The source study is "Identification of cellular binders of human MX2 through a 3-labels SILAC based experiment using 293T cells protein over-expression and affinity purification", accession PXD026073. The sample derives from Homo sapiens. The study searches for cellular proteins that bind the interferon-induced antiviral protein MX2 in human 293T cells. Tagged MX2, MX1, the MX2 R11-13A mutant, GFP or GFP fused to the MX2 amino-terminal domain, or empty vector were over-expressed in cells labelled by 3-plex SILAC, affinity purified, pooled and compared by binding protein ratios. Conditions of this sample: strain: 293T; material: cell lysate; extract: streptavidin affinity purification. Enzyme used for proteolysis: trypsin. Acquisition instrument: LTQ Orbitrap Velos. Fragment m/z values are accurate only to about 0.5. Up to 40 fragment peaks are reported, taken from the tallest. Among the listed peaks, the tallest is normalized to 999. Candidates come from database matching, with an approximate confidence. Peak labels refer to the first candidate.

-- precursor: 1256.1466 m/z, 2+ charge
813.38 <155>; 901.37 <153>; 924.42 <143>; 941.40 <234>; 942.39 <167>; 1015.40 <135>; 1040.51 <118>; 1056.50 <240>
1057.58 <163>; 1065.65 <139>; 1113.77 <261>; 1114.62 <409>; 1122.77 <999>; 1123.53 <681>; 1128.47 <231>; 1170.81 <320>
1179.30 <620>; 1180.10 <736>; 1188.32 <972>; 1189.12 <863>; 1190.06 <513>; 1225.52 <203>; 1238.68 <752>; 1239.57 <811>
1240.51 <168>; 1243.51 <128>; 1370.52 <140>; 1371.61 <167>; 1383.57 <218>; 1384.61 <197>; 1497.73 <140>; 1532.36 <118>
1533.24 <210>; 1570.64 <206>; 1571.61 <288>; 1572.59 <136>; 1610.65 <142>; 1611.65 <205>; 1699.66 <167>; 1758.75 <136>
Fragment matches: b19 2+ = 1122.77, y20 2+ = 1188.32, b20 2+ or y20-H2O 2+ = 1179.30, y8 = 941.40, b9 = 1128.47, y12 = 1383.57, b13 = 1570.64, b10-NH3 = 1225.52, y12 M+1 = 1384.61, y8 M+1 = 942.39, y7 = 813.38, b7 = 901.37, y8-NH3 = 924.42, y14 = 1610.65, b11 = 1370.52, b8 = 1015.40, y9 = 1040.51
Top hit: K(+8)HFGEFFNLNQTVQSTIEDIK(+8), probability 99%
Mods: a heavy SILAC label on K1 and a heavy SILAC label on K21 | Chemical formula: C101[13C]12H171N25[15N]4O35 | Calculated mass: 2510.2776 Da | Precursor mass error: +0.4 ppm | Intensity explained: 39% | Bond coverage: 9 of 20 | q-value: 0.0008 | Protein: Interferon-induced GTP-binding protein Mx2 (MX2, P20592) | Protein positions: 537-557 | Taxon: Homo sapiens | Residues whose order the peaks leave open: H2-F7, N10-Q11, S15-D19, I20-K21